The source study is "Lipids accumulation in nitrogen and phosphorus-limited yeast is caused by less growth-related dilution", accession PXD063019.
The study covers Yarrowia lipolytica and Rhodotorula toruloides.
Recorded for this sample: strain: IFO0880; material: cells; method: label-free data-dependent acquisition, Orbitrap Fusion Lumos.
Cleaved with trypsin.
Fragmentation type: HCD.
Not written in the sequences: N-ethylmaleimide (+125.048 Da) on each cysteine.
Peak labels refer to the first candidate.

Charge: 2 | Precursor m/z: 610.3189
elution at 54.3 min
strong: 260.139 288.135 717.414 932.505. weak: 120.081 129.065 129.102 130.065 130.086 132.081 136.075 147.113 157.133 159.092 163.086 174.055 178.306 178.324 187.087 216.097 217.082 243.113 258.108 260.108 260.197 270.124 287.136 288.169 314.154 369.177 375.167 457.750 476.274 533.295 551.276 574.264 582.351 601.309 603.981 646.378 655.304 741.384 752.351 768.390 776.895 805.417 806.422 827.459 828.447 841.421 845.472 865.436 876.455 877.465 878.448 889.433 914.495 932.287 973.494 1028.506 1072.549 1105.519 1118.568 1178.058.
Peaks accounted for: 147.113 (y1) | 260.197 (y2) | 476.274 (y4) | 533.295 (y5) | 646.378 (y6) | 717.414 (y7) | 845.472 (y8) | 932.505 (y9) | 288.135 (b2) | 375.167 (b3) | 574.264 (b5) | 129.102 (y1-H2O) | 130.086 (y1-NH3) | 827.459 (y8-H2O) | 828.447 (y8-NH3) | 914.495 (y9-H2O) | 457.750 (y9-H2O^2) | 270.124 (b2-H2O) | 260.139 (a2) | 601.309 (precursor-H2O^2) | 216.097 (int. SQ) | 217.082 (int. SE) | 287.136 (int. SQA) | 159.092 (immonium W)
Assignment: TWSQALGSELK
Confidence: 0.99
Mods: none
Molecular formula: C54H86N14O18
Precursor mass error: -1.0 ppm
Matched intensity: 71%
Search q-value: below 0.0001
Peptide ends: one end was not made by the enzyme
Order not fixed by the main ion series: T1-W2, S8-E9